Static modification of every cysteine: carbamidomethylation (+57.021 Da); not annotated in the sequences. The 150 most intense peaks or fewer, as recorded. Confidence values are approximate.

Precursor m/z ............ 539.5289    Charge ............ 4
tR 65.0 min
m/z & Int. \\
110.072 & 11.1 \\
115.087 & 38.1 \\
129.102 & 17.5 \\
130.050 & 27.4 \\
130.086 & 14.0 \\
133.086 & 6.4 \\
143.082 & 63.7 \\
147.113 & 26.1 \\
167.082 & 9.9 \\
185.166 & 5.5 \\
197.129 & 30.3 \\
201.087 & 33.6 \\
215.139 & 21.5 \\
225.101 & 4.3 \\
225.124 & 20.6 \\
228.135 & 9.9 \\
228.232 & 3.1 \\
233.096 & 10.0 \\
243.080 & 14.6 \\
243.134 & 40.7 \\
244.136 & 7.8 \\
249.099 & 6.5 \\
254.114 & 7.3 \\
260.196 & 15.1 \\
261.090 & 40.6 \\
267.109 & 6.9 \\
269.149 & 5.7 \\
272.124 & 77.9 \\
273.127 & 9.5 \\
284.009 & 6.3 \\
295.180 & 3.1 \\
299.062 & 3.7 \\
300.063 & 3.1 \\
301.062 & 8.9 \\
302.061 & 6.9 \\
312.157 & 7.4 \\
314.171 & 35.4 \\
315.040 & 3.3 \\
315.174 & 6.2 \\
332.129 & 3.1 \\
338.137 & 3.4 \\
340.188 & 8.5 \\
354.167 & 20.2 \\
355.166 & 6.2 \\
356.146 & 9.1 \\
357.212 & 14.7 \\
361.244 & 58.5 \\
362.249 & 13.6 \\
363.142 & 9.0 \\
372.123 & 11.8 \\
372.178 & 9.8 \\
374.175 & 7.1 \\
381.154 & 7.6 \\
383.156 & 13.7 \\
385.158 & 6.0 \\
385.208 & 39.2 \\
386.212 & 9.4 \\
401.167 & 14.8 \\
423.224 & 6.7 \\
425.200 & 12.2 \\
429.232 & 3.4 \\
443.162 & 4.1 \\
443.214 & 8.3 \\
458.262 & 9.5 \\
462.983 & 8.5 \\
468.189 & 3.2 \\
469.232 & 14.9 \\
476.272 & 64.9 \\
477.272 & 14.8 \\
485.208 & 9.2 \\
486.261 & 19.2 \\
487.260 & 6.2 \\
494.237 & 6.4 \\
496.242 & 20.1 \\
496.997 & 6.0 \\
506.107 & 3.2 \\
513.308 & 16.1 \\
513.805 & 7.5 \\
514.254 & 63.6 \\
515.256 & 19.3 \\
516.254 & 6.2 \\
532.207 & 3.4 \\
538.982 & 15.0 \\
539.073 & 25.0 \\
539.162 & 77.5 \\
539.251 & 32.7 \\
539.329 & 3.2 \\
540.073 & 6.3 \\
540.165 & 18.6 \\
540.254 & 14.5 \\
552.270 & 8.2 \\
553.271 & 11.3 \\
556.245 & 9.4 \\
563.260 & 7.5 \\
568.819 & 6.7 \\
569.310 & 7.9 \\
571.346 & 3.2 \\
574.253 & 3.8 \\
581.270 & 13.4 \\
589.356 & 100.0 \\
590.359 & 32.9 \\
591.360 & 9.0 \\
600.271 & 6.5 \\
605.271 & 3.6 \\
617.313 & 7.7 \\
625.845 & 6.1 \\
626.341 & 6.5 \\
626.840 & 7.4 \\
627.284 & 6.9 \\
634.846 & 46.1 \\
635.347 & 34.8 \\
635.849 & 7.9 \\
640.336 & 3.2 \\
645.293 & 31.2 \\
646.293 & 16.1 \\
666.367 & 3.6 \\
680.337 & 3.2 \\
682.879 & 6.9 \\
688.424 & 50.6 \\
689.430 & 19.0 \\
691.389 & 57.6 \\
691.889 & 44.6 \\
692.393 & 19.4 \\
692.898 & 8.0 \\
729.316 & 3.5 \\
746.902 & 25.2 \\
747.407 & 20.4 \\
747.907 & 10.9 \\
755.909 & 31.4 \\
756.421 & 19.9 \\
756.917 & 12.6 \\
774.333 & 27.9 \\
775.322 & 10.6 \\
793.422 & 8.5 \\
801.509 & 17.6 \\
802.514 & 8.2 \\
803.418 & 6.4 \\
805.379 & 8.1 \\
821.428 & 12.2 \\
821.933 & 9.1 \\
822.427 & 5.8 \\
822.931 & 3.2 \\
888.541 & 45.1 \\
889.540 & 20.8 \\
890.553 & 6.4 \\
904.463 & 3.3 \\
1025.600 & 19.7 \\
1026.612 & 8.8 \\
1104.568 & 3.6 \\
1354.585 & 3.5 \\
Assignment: AAELEMELNEHSLVIDTLK (prob. 0.99)
Calculated mass: 2154.0878 Da
Error: -0.6 ppm
Bond coverage: 16 of 18
Residues whose order the peaks leave open: N9-E10
Peak labels:
  110.07 imm(H)
  115.09 a2
  129.10 y1-H2O
  130.09 y1-NH3
  143.08 b2
  147.11 y1
  197.13 internal-TL-H2O
  201.09 internal-AE
  215.14 internal-TL
  225.12 internal-EL-H2O
  228.14 internal-LN
  233.10 internal-EM-CO
  243.08 internal-EM-H2O
  243.13 internal-EL
  244.14 internal-EL isotope
  249.10 internal-EH-H2O
  254.11 b3-H2O
  260.20 y2
  261.09 internal-EM
  267.11 internal-EH
  272.12 b3
  273.13 b3 isotope
  295.18 y5++
  314.17 internal-AEL
  315.17 internal-AEL isotope
  354.17 internal-ELE-H2O
  357.21 a4
  361.24 y3
  362.25 y3 isotope
  363.14 internal-NEH-H2O
  372.18 internal-ELE
  374.18 internal-LEM
  381.15 internal-NEH
  385.21 b4
  386.21 b4 isotope
  429.23 internal-VIDT
  443.21 internal-AELE
  458.26 y4-H2O
  476.27 y4
  477.27 y4 isotope
  494.24 internal-LNEH
  496.24 b5-H2O
  513.31 y9++
  513.81 y9++ isotope
  514.25 b5
  515.26 b5 isotope
  568.82 y10-H2O++
  569.31 y10-NH3++
  571.35 y5-H2O
  589.36 y5
  590.36 y5 isotope
  591.36 y5 2nd isotope
  625.85 y11-H2O++
  626.34 y11-H2O++ isotope
  626.84 y11-H2O++ 2nd isotope
  627.28 b6-H2O
  634.85 y11++
  635.35 y11++ isotope
  635.85 y11++ 2nd isotope
  645.29 b6
  646.29 b6 isotope
  682.88 y12-NH3++
  688.42 y6
  689.43 y6 isotope
  691.39 y12++
  691.89 y12++ isotope
  692.39 y12++ 2nd isotope
  692.90 y12++ 3rd isotope
  746.90 y13-H2O++
  747.41 y13-H2O++ isotope
  747.91 y13-H2O++ 2nd isotope
  755.91 y13++
  774.33 b7
  801.51 y7
  802.51 y7 isotope
  821.43 y14++
  821.93 y14++ isotope
  888.54 y8
  889.54 y8 isotope
  1025.60 y9
  1026.61 y9 isotope
  1354.59 b12

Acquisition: The sample was prepared from Homo sapiens. The protease here was trypsin. Fragmentation was done with HCD.